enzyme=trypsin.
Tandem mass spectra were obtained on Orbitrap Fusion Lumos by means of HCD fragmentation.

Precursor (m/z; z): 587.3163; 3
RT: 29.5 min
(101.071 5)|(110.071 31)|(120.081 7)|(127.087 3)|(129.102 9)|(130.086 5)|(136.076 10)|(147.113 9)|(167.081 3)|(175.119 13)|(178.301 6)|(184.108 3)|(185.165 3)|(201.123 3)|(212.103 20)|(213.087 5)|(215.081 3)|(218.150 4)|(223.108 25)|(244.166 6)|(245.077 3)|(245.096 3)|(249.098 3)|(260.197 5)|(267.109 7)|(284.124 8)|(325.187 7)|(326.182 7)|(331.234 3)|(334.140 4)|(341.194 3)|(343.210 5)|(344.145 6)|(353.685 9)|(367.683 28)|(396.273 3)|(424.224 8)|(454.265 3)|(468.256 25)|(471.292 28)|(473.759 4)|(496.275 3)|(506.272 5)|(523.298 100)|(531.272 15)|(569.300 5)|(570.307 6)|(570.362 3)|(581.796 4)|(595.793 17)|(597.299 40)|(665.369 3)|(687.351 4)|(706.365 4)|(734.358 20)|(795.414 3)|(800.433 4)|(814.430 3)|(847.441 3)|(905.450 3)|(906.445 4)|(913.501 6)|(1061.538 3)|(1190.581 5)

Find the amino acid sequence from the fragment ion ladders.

Neutral precursor mass: 1758.927 Da, from m/z 587.3163 at charge 3+.

In the y series, reading runs from the C-terminus and begins at water plus a proton (19.018):
y1 147.113: +128.095 = K
y2 260.197: +113.084 = L/I
y4 471.292: +211.095 = possibly N + P
y5 570.362: +99.070 = V
y7 814.430: +244.068 = possibly D + E
y8 913.501: +99.071 = V
Remaining mass between the last y ion and MH+: 846.43 = an unassigned stretch

The b-ion series, read from the N-terminus, with a start of 1.007 (one proton):
b ion 468.256: +467.249 = an unassigned stretch
b ion 597.299: +129.043 = E
b ion 734.358: +137.059 = H
b ion 847.441: +113.083 = L/I
b ion 1061.538: +214.097 = possibly D + V
b ion 1190.581: +129.043 = E

The complement of y 814.430 lies 115.03 from b 1061.538: D

That gives (467.249 Da)EHLVDEV(211.095 Da)LK; these steps do not settle the rest. Mass does not tell L from I, so L stands for either.

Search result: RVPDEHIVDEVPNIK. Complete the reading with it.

The gap of 467.249 is RVPD, calculated 467.249.
The gap of 211.095 is PN, calculated 211.096.
Peptide mass: 1758.926 Da (calculated).

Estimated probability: 0.99
Assigned peaks: 110.071: immonium H | 120.081: b2-NH3²⁺ | 129.102: y1-H2O | 130.086: y1-NH3 | 147.113: y1 | 184.108: int(PN-CO) | 212.103: int(PN) | 213.087: int(PD) | 245.077: int(DE) | 249.098: int(EH-H2O) | 260.197: y2 | 267.109: int(EH) | 325.187: int(PNI) | 344.145: int(VDE) | 367.683: b6²⁺ | 424.224: b7²⁺ | 454.265: y4-NH3 | 468.256: b4 | 471.292: y4 | 473.759: b8²⁺ | 531.272: b9²⁺ | 569.300: a5 | 570.362: y5 | 595.793: b10²⁺ | 597.299: b5 | 706.365: a6 | 734.358: b6 | 814.430: y7 | 847.441: b7 | 913.501: y8 | 1061.538: b9 | 1190.581: b10